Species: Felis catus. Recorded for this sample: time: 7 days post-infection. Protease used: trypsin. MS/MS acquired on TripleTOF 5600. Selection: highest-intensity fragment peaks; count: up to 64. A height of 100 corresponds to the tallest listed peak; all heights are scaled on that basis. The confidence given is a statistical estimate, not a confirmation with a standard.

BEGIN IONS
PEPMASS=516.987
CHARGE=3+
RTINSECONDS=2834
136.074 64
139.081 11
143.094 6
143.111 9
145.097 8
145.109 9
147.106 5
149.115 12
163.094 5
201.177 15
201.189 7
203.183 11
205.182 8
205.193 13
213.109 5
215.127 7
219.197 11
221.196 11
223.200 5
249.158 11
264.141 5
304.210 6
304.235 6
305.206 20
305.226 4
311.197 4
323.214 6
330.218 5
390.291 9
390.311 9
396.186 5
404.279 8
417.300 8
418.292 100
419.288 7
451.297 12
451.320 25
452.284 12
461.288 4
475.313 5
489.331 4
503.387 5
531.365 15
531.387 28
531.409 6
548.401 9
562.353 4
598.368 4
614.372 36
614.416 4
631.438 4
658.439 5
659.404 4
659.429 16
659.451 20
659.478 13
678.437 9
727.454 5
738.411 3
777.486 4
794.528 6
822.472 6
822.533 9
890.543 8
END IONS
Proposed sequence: [iTRAQ8plex]-LLQYLYK[iTRAQ8plex] 0.99
Modified residues: an iTRAQ 8-plex tag on the N-terminus and an iTRAQ 8-plex tag on K7; Molecular formula: C61[13C]14H121N15[15N]2O17; Calculated monoisotopic mass: 1547.9537 Da; Intensity explained: 42%; Backbone bonds with an ion: 6 of 6; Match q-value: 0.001; Neutral mass: 1547.939 Da; Stretches of unproven order: none
Annotation: {"451.320": "y1", "614.372": "y2", "727.454": "y3", "890.543": "y4", "418.292": "b1", "531.387": "b2", "659.429": "b3", "390.291": "a1", "503.387": "a2", "631.438": "a3", "136.074": "immonium Y"}